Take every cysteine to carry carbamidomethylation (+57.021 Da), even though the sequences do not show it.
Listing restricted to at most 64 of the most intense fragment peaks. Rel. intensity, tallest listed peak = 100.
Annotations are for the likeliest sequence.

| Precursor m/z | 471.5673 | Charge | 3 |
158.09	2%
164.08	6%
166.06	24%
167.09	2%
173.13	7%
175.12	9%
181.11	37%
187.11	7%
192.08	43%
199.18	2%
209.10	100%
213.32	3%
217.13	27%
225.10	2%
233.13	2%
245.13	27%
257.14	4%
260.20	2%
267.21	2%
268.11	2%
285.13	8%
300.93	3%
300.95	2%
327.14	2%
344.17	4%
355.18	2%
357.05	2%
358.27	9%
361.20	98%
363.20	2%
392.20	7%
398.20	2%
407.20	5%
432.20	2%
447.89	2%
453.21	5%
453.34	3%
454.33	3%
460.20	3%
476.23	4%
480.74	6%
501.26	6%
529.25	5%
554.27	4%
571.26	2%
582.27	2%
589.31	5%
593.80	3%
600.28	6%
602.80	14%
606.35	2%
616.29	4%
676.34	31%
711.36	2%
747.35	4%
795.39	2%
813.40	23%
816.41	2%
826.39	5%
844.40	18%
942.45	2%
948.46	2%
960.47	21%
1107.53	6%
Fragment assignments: 175.12 y1 +R, 361.20 y2 +W, 476.23 y3 +D, 589.31 y4 +I, 676.34 y5 +S, 813.40 y6 +H, 407.20 y6++, 960.47 y7 +F, 480.74 y7++, 1107.53 y8 +F, 554.27 y8++, 602.80 y9++ +P, 447.89 y10+++ +H, 209.10 b2 +AH, 158.09 y1-NH3, 344.17 y2-NH3, 795.39 y6-H2O, 398.20 y6-H2O++, 942.45 y7-H2O, 593.80 y9-H2O++, 181.11 a2, 217.13 int(PF-CO), 225.10 int(HS), 245.13 int(PF), 257.14 int(FH-CO), 285.13 int(FH), 392.20 int(PFF), 432.20 int(FFH), 453.21 int(HSID), 529.25 int(HPFF), 616.29 int(PFFHS)
Candidates, best first:
  AHPFFHSIDWR (99%)
Modified residues: none; Formula: C68H89N19O15; Theoretical neutral mass: 1411.6786 Da; Mass error: +1.1 ppm; Explained intensity: 72%; Measured neutral mass: 1411.680 Da

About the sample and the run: Conditions of this sample: organism: Botrytis cinerea; strain: B05.10; material: mycelium; genotype: wild type; medium: YEPD; extract: anti-lactyllysine enriched tryptic peptides. Digestion protease: trypsin. Precursors were fragmented using HCD; instrument: Q Exactive HF.